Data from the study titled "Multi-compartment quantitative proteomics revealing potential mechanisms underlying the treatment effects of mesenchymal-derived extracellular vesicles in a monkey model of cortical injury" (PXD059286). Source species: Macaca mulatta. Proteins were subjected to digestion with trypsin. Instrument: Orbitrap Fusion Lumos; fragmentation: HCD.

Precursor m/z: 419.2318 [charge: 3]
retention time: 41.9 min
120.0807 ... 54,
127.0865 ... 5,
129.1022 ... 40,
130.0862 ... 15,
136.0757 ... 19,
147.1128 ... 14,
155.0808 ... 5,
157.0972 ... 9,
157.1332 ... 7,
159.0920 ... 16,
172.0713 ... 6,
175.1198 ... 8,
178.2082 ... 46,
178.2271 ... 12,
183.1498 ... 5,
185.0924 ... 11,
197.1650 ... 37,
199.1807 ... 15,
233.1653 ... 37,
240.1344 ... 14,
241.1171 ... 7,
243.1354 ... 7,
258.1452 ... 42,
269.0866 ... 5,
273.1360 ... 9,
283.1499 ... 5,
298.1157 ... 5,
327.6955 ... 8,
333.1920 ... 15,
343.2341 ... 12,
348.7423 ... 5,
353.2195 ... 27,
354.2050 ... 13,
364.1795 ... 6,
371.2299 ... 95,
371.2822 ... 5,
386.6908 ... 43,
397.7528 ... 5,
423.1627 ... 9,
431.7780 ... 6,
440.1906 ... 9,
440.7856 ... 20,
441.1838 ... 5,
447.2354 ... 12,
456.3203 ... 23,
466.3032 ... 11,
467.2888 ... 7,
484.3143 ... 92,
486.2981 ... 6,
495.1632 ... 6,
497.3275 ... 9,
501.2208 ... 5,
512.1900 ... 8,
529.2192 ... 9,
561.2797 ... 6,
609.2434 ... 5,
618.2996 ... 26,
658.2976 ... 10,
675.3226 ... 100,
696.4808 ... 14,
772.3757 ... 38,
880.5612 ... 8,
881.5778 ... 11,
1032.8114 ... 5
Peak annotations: 147.1128 = y1 +K, 333.1920 = y2 +W, 447.2354 = y3 +N, 561.2797 = y4 +N, 618.2996 = y5 +G, 675.3226 = y6 +G, 772.3757 = y7 +P, 386.6908 = y7++, 258.1452 = b2 +KE, 371.2299 = b3 +I, 484.3143 = b4 +L, 129.1022 = y1-H2O, 130.0862 = y1-NH3, 658.2976 = y6-NH3, 240.1344 = b2-H2O, 241.1171 = b2-NH3, 353.2195 = b3-H2O, 354.2050 = b3-NH3, 466.3032 = b4-H2O, 467.2888 = b4-NH3, 343.2341 = a3, 456.3203 = a4, 127.0865 = int. PG-CO, 155.0808 = int. PG, 172.0713 = int. GN, 243.1354 = int. EI, 440.1906 = int. PGGNN, 159.0920 = Imm-W
Candidates:
* KEILPGGNNWK: 0.99
Matched intensity: 62%; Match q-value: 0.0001; Residues the ladder does not order: K1-E2